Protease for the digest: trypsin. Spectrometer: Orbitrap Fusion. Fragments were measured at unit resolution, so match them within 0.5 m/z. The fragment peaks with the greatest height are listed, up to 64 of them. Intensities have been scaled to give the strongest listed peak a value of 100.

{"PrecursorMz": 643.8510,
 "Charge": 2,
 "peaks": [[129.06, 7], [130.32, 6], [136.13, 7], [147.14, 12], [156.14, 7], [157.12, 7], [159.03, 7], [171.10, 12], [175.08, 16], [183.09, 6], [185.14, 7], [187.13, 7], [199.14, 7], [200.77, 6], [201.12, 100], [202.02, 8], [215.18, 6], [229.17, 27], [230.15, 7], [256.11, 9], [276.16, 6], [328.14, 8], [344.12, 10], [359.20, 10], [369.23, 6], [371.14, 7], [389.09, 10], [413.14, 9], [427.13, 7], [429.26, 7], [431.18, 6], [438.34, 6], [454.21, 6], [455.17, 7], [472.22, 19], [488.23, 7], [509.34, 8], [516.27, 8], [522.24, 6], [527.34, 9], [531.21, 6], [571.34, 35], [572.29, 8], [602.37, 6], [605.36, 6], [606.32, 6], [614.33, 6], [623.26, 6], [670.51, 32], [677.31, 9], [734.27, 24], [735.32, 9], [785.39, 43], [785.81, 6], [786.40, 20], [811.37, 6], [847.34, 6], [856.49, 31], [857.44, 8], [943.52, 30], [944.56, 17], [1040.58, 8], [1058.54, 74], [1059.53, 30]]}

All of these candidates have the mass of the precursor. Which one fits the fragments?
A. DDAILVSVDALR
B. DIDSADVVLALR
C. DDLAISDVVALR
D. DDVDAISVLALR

It's B: DIDSADVVLALR.

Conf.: confident
Fragment assignments:
ion	m/z
y1-H2O	157.12
y1	175.08
a2	201.12
b2	229.17
b3	344.12
y3	359.20
b4-H2O	413.14
b4	431.18
y4-H2O	454.21
y4-NH3	455.17
y4 or y9++	472.22
y5	571.34
y5 M+1	572.29
y6	670.51
y7	785.39
y8	856.49
y8 M+1	857.44
y9	943.52
y9 M+1	944.56
y10-H2O	1040.58
y10	1058.54
y10 M+1	1059.53